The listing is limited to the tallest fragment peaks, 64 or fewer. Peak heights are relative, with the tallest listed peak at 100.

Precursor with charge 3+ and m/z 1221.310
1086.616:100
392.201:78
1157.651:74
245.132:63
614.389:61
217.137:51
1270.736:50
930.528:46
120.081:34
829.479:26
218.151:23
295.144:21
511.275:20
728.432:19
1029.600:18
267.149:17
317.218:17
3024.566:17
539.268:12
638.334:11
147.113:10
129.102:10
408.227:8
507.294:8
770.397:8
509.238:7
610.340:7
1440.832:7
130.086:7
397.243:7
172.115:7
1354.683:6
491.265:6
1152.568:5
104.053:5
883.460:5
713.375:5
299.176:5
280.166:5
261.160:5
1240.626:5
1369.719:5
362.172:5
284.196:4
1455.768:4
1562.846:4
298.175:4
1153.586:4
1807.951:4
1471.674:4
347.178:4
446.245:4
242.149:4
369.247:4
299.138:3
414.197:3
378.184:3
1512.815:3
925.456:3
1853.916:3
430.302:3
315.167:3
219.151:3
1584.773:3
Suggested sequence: MLFFVDTANIDEIREANELGILAGVTTNPSLVAK
ID confidence: 99%
Other contenders: none in contention
Modified residues: none; Molecular formula: C163H265N41O52S; Calculated mass: 3660.9073 Da; Bonds covered: 19 of 33; Protein: Transaldolase (tal, P19669); Species: Bacillus subtilis; Order not fixed by the main ion series: M1-L2, D6-A8, N9-I10, D11-L19, G20-I21, P29-S30
Peak annotations:
104.053	imm. M
120.081	imm. F
129.102	y1-H2O
130.086	y1-NH3
147.113	y1
217.137	a2
218.151	y2
219.151	y2 iso1
242.149	internal LAG
245.132	b2
261.160	internal LF
267.149	internal FF-CO
280.166	internal PSL-H2O
284.196	internal LGI
295.144	internal FF
298.175	internal PSL
299.138	internal NPS
317.218	y3
362.172	internal FVD
392.201	b3
397.243	internal PSLV
408.227	internal LFF
414.197	internal ANID
430.302	y4
507.294	internal LFFV
509.238	internal FFVD
511.275	a4
539.268	b4
610.340	a5
614.389	y6
638.334	b5
728.432	y7
829.479	y8
925.456	b8
930.528	y9
1029.600	y10
1086.616	y11
1152.568	b10
1157.651	y12
1270.736	y13
1440.832	y15
1512.815	y29++
3024.566	y29

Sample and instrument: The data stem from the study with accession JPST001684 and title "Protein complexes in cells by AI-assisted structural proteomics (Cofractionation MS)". Taxon: Bacillus subtilis subsp. subtilis str. 168. Experimental condition: strain: 168. Proteins were digested with trypsin. Mass spectrometer used: Q Exactive.